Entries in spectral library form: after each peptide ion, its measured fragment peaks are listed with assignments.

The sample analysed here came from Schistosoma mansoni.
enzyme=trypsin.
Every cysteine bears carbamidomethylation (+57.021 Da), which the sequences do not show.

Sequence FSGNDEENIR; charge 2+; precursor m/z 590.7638
> (84.0448,204) [imm(E-H2O)]
> (84.0810,604)
> (86.0969,944) [imm(L/I)]
> (87.0557,67) [imm(N)]
> (101.0710,159)
> (102.0550,119) [imm(E)]
> (110.0714,533)
> (116.0706,52)
> (120.0809,999) [imm(F)]
> (129.1022,647)
> (130.0863,161)
> (136.0756,357)
> (147.1127,249)
> (149.0234,310)
> (157.1335,165)
> (162.0913,87)
> (165.1137,51)
> (173.1284,77)
> (175.1187,395) [y1]
> (197.1646,50)
> (199.1801,60)
> (201.1232,167)
> (207.1126,206) [a2]
> (215.1388,72)
> (226.1181,131)
> (229.1161,78)
> (229.1660,48)
> (235.1061,63) [b2]
> (244.1279,55)
> (246.1558,59)
> (249.1596,115)
> (261.1551,106)
> (267.1081,49)
> (288.2022,56) [y2]
> (310.1762,88)
> (315.1756,77)
> (323.1341,51)
> (333.1548,54)
> (367.2078,70)
> (402.2449,81) [y3]
> (411.2463,73)
> (447.2328,68)
> (491.2453,89)
> (526.2731,83)
> (531.2885,124) [y4]
> (547.2996,53)
> (576.2734,63)
> (621.3100,61)
> (625.2816,102)
> (639.3558,78)
> (660.3304,115) [y5]
> (704.3307,77)
> (708.3630,69)
> (724.4458,382)
> (767.4512,94)
> (775.3545,108) [y6]
> (788.3441,91)
> (882.4742,81)
> (922.4387,62)
> (946.4205,238) [y8]
> (950.6084,49)
> (951.4340,121)
> (997.5056,156)
> (1033.4546,169) [y9]
P(correct): 99%

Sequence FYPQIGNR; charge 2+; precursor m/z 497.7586
> (70.0657,682) [imm(P)]
> (72.0813,64)
> (74.0603,17)
> (84.0448,22) [imm(Q-NH3)]
> (84.0810,48)
> (86.0966,236) [imm(L/I)]
> (87.0554,24) [imm(N)]
> (91.0543,12)
> (102.0552,17)
> (110.0713,43)
> (112.0869,25) [imm(R-NH3)]
> (115.0866,127)
> (119.0494,14)
> (120.0807,697) [imm(F)]
> (129.0658,11)
> (129.1023,72)
> (130.0861,23)
> (136.0757,753) [imm(Y)]
> (147.1124,32)
> (149.0231,13)
> (157.1332,18)
> (158.0923,32) [y1-NH3]
> (173.1283,176)
> (175.1185,128) [y1]
> (197.1284,22)
> (198.1234,88) [int. PQ-CO]
> (201.1232,57)
> (214.1547,12)
> (226.1183,322) [int. PQ]
> (231.1335,11)
> (249.1592,19)
> (259.1225,22)
> (272.1355,26) [y2-NH3]
> (283.1439,363) [a2]
> (289.1621,14) [y2]
> (294.1484,18)
> (311.1409,27) [b2]
> (312.1288,22)
> (329.1558,29) [y3-NH3]
> (339.2028,49) [int. PQI]
> (346.1827,175) [y3]
> (425.2140,12)
> (442.2393,54) [y4-NH3]
> (459.2665,414) [y4]
> (552.2871,10)
> (569.3147,100)
> (570.2991,148) [y5-NH3]
> (587.3270,312) [y5]
> (650.3324,12)
> (666.3684,11)
> (667.3530,209) [y6-NH3]
> (684.3770,999) [y6]
> (731.3922,22)
P(correct): 99%